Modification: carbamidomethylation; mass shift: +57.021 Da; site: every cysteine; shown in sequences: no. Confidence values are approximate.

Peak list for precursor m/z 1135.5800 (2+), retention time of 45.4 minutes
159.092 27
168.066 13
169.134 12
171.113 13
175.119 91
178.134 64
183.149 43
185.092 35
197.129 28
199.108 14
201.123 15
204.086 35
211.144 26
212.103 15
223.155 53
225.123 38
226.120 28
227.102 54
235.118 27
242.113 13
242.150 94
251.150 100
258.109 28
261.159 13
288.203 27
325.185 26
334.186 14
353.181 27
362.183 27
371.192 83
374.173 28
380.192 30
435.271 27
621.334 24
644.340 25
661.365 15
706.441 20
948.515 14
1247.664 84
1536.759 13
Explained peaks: 175.12 [y1 +R], 288.20 [y2 +L], 435.27 [y3 +F], 661.37 [y5 +PE], 948.52 [y8 +SLS], 1247.66 [y11 +GLE], 1536.76 [y14 +SSN[Deamidated]], 242.15 [b2 +LQ], 371.19 [b3 +E], 621.33 [b5 +LH], 644.34 [y5-NH3], 225.12 [b2-NH3], 353.18 [b3-H2O], 171.11 [internal GL], 185.09 [internal SP], 199.11 [internal PE-CO], 201.12 [internal LS], 223.16 [internal LH-CO], 227.10 [internal PE], 251.15 [internal LH], 258.11 [internal QE], 261.16 [internal FL], 362.18 [internal ELH-H2O], 374.17 [internal PEF], 380.19 [internal ELH]
First choice: LQELHLSSN[Deamidated]GLESLSPEFLR
Probability: 90%
Precursor error: -6.0 ppm
Share of listed intensity explained: 71%
Bonds covered: 10 of 19
Protein: Leucine-rich alpha-2-glycoprotein (LRG1, P02750)
Organism: Homo sapiens
Neutral mass: 2269.145 Da
Order not shown by the fragments: L1-Q2, L4-H5, S7-N9, G10-E12, S13-S15, P16-E17

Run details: Organism: Homo sapiens. Experimental condition: material: urinary exosomes. The digesting enzyme was trypsin. Precursor fragmentation: HCD.